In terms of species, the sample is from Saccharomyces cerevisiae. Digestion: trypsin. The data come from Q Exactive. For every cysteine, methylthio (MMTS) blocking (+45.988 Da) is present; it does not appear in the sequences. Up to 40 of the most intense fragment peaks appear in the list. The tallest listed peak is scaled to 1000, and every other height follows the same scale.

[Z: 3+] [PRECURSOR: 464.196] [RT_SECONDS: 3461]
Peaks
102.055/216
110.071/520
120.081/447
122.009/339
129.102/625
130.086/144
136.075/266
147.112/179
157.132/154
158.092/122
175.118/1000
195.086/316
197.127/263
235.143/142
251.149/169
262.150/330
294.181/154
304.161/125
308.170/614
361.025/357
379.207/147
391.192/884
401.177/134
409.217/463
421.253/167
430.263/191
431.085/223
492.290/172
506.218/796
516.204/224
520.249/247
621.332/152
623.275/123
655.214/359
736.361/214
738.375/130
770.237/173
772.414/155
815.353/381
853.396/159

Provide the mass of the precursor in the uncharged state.
1389.566 Da [(m/z − 1.00728) × 3].

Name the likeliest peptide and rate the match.
#1 IGHLAEDCDSER 99%

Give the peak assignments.
102.055 → immonium E
110.071 → immonium H
158.092 → y1-NH3
175.118 → y1
195.086 → internal GH
251.149 → internal HL
304.161 → y2
308.170 → b3
379.207 → internal GHLA
391.192 → y3
421.253 → b4
492.290 → b5
506.218 → y4
621.332 → b6
655.214 → y5
736.361 → b7
770.237 → y6

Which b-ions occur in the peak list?
b3, b4, b5, b6 and b7.

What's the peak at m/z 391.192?
The ion y3 accounts for m/z 391.192: the last 3 residues (SER), charge 1+.